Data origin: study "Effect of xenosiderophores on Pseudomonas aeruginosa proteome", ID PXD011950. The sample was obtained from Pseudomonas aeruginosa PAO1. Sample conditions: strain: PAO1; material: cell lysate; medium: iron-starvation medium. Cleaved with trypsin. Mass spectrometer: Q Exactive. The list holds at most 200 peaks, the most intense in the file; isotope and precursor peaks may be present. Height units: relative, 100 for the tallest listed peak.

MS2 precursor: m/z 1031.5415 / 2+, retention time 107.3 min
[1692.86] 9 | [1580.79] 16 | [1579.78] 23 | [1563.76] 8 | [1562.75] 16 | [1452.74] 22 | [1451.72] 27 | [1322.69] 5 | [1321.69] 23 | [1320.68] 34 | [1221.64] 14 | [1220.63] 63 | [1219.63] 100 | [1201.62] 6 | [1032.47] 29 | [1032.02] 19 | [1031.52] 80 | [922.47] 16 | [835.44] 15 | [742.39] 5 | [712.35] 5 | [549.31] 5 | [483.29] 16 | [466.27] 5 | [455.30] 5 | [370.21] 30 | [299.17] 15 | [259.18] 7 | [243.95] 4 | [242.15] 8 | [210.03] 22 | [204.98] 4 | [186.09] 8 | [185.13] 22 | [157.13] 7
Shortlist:
1. ALGQIQMTPSLSGTQMSALK: 0.99
Mods: none; Precursor error: +4.2 ppm; Cleavages seen: 10 of 19; Organism: Pseudomonas aeruginosa; Precursor neutral mass: 2061.068 Da; Residues whose order the peaks leave open: A1-L2, P9-L11, G13-Q15, M16-K20
Explained peaks:
y5	549.31
y8	835.44
y9	922.47
y12	1219.63
y13	1320.68
y14	1451.72
y15	1579.78
y16	1692.86
b2	185.13
b3	242.15
b4	370.21
b5	483.29
b7	742.39
y12-H2O	1201.62
y15-NH3	1562.75
b5-NH3	466.27
a2	157.13
a5	455.30
GQ internal	186.09
LGQ internal	299.17
y12 iso1	1220.63
y12 iso2	1221.64
y13 iso1	1321.69
y13 iso2	1322.69
y14 iso1	1452.74
y15-NH3 iso1	1563.76
y15 iso1	1580.79